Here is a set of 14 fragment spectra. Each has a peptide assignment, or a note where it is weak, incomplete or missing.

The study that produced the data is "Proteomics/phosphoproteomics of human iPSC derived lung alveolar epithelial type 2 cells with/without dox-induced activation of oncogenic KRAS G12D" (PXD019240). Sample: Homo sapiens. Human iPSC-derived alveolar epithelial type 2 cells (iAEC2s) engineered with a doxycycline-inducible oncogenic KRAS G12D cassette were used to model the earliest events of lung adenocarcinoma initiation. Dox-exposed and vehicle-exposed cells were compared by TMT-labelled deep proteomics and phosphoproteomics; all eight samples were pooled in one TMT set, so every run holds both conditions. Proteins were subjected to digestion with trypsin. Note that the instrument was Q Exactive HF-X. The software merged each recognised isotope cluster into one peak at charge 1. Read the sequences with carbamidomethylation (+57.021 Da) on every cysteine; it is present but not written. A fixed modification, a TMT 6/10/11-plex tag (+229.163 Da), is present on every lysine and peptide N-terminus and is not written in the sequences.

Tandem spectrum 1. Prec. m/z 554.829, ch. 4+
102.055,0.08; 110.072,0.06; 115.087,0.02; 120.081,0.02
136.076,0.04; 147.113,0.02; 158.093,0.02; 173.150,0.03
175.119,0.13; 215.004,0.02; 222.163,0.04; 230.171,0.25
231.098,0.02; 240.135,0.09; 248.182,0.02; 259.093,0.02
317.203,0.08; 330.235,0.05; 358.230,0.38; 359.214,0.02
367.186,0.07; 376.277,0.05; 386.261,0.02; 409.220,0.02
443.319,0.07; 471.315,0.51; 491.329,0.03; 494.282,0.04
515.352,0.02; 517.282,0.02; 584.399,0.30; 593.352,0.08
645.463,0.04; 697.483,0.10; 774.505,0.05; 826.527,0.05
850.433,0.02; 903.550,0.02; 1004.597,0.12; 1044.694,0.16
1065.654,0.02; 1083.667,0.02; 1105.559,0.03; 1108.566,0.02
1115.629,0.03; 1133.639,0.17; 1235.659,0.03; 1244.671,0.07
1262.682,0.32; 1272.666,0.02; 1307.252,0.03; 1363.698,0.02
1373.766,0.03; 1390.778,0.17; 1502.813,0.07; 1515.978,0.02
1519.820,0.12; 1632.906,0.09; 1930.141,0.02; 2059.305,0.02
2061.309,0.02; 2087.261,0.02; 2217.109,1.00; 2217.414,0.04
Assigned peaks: no assignments
Matches: no confident match

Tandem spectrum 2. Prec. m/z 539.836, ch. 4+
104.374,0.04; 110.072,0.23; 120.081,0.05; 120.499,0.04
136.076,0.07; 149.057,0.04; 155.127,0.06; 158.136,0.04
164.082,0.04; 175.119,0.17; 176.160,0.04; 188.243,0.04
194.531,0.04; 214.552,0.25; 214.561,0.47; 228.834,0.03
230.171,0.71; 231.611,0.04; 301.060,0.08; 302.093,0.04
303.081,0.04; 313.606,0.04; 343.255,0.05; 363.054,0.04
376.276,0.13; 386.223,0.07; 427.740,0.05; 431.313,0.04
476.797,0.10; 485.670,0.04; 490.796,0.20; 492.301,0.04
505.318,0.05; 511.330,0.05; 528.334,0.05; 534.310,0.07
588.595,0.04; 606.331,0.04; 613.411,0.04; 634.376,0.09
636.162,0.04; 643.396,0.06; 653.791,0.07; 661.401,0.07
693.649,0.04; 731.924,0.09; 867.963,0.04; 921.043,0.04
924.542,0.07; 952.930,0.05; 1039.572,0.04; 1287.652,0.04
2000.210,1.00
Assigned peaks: no assignments
Matches: unknown

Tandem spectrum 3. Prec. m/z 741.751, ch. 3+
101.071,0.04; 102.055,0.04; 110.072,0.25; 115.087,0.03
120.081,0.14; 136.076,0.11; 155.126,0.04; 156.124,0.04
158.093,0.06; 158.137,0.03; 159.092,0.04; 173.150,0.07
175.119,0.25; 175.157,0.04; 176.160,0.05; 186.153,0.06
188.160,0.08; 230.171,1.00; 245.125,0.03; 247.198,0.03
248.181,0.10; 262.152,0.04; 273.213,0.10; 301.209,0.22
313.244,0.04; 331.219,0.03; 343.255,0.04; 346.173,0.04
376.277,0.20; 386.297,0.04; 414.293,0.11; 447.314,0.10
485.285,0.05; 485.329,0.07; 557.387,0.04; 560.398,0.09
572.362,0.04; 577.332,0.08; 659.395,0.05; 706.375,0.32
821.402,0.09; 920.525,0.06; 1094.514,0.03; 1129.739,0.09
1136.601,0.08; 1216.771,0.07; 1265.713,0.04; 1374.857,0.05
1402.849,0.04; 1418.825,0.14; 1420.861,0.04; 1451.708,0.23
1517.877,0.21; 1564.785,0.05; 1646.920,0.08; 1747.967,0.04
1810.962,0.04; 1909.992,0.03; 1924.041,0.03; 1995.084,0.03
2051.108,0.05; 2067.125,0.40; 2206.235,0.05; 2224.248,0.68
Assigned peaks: no assignments
Matches: no confident match

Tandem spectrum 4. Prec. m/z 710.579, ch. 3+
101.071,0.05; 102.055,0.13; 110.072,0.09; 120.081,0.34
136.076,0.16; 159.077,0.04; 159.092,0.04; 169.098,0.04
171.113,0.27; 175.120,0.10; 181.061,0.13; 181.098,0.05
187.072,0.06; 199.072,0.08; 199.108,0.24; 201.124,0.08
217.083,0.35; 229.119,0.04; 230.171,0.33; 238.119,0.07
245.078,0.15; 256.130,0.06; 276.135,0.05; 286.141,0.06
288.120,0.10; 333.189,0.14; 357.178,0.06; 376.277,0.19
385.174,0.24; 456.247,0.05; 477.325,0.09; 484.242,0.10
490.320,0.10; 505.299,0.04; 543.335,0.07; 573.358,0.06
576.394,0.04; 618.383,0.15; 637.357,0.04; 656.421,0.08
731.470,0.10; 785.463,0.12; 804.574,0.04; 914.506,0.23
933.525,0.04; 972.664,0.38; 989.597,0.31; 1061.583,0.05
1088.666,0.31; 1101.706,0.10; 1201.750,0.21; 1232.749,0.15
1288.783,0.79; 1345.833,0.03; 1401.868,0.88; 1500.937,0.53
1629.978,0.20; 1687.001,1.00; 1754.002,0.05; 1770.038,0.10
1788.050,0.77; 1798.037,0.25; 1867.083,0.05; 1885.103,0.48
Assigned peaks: no assignments
Matches: not identified

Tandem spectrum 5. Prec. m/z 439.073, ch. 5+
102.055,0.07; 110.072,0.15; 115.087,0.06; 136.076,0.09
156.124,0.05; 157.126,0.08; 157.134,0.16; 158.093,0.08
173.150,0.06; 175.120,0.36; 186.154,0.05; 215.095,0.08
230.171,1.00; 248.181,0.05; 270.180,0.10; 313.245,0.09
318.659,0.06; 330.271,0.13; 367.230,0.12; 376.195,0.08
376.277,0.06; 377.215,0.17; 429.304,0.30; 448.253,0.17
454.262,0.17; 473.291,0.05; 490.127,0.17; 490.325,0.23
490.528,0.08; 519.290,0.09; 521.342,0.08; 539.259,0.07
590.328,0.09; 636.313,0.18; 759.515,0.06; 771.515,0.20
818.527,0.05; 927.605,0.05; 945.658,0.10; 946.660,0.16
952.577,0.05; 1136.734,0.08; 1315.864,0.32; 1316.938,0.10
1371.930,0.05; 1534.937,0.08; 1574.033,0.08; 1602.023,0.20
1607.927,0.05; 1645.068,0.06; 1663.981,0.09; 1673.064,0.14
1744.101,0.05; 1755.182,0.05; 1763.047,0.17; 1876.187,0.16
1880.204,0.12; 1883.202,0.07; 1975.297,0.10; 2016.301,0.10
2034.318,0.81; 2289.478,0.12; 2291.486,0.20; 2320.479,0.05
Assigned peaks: no assignments
Matches: no reliable match

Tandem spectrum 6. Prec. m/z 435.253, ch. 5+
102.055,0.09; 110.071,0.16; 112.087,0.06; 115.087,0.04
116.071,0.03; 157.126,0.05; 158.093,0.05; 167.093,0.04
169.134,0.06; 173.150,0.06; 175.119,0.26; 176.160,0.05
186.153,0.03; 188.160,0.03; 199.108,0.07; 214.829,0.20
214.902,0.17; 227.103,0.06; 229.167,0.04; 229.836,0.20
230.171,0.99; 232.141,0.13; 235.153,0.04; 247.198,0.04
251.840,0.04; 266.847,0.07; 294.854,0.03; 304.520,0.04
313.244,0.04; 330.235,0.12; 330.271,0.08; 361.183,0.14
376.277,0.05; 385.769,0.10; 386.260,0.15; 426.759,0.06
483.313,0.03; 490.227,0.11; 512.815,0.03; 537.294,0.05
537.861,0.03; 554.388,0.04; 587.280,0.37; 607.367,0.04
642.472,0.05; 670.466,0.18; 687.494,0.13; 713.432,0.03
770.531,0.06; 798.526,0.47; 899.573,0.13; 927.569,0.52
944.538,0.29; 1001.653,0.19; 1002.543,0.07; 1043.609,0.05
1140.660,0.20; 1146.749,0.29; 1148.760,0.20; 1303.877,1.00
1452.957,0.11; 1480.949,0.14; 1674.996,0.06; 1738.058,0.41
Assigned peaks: no assignments
Matches: unidentified

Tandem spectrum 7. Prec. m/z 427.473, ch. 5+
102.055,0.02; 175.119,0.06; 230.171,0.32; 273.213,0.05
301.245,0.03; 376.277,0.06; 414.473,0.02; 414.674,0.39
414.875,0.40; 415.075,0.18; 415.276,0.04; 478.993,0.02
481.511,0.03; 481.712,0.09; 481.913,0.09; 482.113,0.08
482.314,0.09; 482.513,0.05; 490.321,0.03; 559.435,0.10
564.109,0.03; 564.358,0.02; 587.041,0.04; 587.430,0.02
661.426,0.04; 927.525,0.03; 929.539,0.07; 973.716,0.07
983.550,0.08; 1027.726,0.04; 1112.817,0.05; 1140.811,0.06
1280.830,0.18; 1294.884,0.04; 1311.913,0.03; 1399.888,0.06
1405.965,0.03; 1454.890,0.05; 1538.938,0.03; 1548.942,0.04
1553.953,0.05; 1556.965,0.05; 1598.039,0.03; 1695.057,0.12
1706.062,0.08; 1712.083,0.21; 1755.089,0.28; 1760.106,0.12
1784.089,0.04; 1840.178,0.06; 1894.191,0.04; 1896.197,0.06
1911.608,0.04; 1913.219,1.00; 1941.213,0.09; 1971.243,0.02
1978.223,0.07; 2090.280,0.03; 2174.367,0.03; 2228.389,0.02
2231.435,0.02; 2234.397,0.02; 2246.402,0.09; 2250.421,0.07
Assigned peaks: no assignments
Matches: none found

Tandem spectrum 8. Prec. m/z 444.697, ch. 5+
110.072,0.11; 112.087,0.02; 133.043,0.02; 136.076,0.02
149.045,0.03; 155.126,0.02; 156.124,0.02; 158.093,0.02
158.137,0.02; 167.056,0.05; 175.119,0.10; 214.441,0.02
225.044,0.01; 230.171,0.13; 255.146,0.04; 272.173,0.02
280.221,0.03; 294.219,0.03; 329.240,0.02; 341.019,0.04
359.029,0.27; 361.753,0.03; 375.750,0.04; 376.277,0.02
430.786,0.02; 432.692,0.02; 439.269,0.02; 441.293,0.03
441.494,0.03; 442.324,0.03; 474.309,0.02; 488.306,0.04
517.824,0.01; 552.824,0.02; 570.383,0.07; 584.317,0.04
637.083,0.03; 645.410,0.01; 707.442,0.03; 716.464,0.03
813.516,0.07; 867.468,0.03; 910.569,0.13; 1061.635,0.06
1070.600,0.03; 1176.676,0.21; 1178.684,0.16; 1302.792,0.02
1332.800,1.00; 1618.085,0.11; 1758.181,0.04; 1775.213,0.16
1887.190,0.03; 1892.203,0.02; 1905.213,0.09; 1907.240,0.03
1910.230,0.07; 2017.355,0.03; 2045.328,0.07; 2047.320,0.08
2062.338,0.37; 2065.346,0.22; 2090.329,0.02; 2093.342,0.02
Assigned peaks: no assignments
Matches: unknown

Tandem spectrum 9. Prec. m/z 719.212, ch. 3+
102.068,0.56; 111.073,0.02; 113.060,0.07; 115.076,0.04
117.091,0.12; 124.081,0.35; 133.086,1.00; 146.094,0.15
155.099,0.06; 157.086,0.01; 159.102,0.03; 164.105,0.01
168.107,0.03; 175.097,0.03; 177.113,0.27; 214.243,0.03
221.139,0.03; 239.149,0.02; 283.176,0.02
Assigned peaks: no assignments
Matches: none found

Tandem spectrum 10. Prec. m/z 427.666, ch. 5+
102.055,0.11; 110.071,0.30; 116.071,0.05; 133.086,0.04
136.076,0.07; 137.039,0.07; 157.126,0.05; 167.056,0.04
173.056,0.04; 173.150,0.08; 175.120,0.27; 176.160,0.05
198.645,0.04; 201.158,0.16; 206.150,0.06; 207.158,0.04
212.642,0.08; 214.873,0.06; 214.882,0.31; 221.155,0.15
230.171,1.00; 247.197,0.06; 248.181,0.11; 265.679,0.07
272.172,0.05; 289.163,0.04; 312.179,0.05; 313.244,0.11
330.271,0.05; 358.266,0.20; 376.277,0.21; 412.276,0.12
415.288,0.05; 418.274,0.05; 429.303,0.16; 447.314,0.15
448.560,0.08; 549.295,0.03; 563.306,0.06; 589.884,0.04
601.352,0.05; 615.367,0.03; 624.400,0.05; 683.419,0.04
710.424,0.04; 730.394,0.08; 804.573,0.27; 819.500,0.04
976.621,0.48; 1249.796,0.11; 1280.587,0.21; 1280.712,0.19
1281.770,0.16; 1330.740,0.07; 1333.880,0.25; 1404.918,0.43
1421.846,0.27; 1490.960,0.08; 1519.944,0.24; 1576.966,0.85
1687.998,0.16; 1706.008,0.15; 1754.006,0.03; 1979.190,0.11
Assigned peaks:
| m/z | ion |
|---|---|
| 102.055 | Imm-E |
| 230.171 | tag ion |
| 358.266 | y1-H2O |
| 376.277 | y1 |
| 429.303 | y2-H2O |
| 447.314 | y2 |
| 601.352 | b7(2+) |
| 804.573 | y3 |
| 1330.740 | b8 |
| 1687.998 | b9 |
Matches:
1) SPADKFPEKAK (45%)
2) none of these (55%)

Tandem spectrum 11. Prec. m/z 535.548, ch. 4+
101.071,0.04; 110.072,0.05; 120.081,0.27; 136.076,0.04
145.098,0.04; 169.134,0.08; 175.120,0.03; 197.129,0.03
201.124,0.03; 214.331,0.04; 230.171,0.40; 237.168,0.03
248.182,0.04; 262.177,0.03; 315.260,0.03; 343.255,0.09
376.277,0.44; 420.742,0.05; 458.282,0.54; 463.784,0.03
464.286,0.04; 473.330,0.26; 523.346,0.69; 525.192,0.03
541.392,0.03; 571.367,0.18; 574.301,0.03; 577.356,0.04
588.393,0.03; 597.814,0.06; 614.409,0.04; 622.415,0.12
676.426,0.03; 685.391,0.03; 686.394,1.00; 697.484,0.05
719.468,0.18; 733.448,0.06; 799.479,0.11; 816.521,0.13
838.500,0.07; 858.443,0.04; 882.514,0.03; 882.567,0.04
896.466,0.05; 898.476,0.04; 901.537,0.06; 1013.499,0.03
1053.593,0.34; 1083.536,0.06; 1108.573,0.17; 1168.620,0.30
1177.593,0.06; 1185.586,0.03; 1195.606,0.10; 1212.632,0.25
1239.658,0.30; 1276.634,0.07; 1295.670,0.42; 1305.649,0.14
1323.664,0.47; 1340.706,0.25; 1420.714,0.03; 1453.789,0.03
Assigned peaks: no assignments
Matches: no peptide assigned

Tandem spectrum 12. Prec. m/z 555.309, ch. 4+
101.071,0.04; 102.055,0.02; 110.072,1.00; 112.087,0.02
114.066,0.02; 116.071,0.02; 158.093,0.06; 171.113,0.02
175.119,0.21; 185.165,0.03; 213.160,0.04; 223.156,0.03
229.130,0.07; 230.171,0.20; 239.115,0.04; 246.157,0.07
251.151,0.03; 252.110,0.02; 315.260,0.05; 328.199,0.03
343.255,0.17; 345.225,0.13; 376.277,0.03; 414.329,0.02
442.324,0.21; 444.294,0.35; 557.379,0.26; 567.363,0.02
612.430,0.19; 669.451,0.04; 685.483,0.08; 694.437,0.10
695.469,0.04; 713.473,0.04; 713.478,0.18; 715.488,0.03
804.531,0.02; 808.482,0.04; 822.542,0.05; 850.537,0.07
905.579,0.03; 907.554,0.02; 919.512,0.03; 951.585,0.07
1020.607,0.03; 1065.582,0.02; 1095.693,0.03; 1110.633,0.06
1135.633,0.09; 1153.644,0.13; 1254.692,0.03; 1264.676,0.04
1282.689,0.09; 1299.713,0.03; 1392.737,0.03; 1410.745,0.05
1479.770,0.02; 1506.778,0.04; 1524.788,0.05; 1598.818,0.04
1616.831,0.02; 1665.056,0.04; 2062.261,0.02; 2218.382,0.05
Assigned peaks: no assignments
Matches: unknown

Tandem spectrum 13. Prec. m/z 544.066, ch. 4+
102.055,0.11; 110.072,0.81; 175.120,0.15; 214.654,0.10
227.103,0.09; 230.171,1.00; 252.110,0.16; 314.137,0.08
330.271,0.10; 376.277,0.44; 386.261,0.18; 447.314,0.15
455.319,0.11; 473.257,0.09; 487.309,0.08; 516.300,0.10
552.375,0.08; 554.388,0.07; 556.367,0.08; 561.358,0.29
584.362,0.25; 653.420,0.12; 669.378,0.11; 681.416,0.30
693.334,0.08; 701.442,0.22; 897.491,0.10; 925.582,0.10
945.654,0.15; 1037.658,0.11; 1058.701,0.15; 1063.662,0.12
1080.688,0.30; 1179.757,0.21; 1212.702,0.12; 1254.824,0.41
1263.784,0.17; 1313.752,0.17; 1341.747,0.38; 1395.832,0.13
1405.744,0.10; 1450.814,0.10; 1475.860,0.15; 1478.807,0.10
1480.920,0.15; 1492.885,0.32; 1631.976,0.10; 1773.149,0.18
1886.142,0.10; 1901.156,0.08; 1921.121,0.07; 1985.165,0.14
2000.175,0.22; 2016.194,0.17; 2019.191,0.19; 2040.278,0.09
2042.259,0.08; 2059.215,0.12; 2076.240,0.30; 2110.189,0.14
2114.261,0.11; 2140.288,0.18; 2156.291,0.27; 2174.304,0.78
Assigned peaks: no assignments
Matches: unidentified

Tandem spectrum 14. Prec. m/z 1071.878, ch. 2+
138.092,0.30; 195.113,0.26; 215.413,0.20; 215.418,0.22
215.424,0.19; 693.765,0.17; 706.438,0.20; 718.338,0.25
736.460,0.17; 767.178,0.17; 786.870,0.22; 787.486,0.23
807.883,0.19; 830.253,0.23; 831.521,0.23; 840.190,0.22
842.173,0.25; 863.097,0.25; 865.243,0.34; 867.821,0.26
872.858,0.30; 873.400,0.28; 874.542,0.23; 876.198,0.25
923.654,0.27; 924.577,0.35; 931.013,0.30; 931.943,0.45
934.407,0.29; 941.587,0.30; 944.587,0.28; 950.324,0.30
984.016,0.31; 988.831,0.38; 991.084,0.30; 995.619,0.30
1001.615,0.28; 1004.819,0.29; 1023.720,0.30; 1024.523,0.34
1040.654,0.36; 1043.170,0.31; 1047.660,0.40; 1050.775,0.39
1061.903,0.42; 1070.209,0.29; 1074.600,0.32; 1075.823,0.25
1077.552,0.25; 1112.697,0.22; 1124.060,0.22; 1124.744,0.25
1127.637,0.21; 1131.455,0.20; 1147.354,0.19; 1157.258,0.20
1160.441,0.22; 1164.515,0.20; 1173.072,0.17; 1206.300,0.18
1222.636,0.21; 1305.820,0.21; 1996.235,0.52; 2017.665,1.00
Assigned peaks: no assignments
Matches: no reliable match